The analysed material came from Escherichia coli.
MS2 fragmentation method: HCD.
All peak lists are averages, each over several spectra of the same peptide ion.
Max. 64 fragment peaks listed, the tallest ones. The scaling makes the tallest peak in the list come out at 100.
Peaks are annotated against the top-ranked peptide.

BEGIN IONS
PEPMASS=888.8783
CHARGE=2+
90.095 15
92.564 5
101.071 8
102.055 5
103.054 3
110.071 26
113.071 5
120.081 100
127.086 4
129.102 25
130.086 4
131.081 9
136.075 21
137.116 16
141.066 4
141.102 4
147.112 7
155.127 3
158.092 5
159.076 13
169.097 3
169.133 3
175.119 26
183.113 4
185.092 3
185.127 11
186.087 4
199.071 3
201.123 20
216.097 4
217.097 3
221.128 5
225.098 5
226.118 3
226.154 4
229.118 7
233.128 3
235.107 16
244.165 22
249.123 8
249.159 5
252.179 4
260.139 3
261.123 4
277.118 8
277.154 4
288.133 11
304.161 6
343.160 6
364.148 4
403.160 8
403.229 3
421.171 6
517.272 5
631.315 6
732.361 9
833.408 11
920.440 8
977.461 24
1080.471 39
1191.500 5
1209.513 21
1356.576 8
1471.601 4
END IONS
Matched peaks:
  102.055 E immonium
  120.081 F immonium
  131.081 a2
  141.066 b2-H2O
  158.092 y1-NH3
  159.076 b2
  175.119 y1
  201.123 int VE-CO
  216.097 int TN
  221.128 int TF-CO
  229.118 int VE
  249.123 int TF
  277.118 int FE
  288.133 b3-H2O
  304.161 y2
  343.160 int NVE
  364.148 int TFD
  403.160 b4-H2O
  403.229 y3
  421.171 b4
  517.272 y4
  631.315 y5
  732.361 y6
  833.408 y7
  920.440 y8
  977.461 y9
  1080.471 y10
  1191.500 y11-H2O
  1209.513 y11
  1356.576 y12
  1471.601 y13
Putative IDs:
#1 GTFDFECGSTTNNVER | high, 99%
Formula: C73H109N21O29S
Backbone bonds with an ion: 14 of 15